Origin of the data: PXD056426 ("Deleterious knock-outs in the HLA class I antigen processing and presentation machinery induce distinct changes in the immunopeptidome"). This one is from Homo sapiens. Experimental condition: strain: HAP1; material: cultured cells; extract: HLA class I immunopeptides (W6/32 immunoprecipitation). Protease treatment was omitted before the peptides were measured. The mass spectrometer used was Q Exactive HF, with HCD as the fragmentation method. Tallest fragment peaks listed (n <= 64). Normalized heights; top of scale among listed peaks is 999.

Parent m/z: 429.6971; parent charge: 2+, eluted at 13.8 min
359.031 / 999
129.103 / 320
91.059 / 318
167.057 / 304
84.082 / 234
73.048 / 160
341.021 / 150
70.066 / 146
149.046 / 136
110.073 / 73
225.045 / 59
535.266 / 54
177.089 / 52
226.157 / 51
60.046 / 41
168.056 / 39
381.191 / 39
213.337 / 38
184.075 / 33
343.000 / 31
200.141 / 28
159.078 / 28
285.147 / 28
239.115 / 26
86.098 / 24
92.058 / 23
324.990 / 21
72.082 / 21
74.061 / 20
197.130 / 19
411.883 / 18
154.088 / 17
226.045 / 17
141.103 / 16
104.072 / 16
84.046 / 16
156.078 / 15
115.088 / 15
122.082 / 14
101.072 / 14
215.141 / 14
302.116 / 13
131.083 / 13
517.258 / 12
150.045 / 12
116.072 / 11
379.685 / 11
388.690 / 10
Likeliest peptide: HTAAPGM[Oxidation]SA 0.90
Modified residues: oxidation on M7; Mass error: +11.0 ppm; Share of listed intensity explained: 13%; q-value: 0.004; Species: Homo sapiens
Peak annotations:
359.031 / 999 = ?
129.103 / 320 = ?
91.059 / 318 = ?
167.057 / 304 = ?
84.082 / 234 = ?
73.048 / 160 = ?
341.021 / 150 = ?
70.066 / 146 = Imm-P
149.046 / 136 = ?
110.073 / 73 = Imm-H
225.045 / 59 = ?
535.266 / 54 = b6
177.089 / 52 = y2
226.157 / 51 = ?
60.046 / 41 = Imm-S
168.056 / 39 = ?
381.191 / 39 = b4
213.337 / 38 = ?
184.075 / 33 = ?
343.000 / 31 = ?
200.141 / 28 = ?
159.078 / 28 = y2-H2O
285.147 / 28 = ?
239.115 / 26 = b2
86.098 / 24 = ?
92.058 / 23 = ?
324.990 / 21 = ?
72.082 / 21 = ?
74.061 / 20 = Imm-T
197.130 / 19 = ?
411.883 / 18 = ?
154.088 / 17 = ?
226.045 / 17 = ?
141.103 / 16 = ?
104.072 / 16 = ?
84.046 / 16 = ?
156.078 / 15 = ?
115.088 / 15 = ?
122.082 / 14 = ?
101.072 / 14 = ?
215.141 / 14 = ?
302.116 / 13 = ?
131.083 / 13 = ?
517.258 / 12 = b6-H2O
150.045 / 12 = ?
116.072 / 11 = ?
379.685 / 11 = ?
388.690 / 10 = ?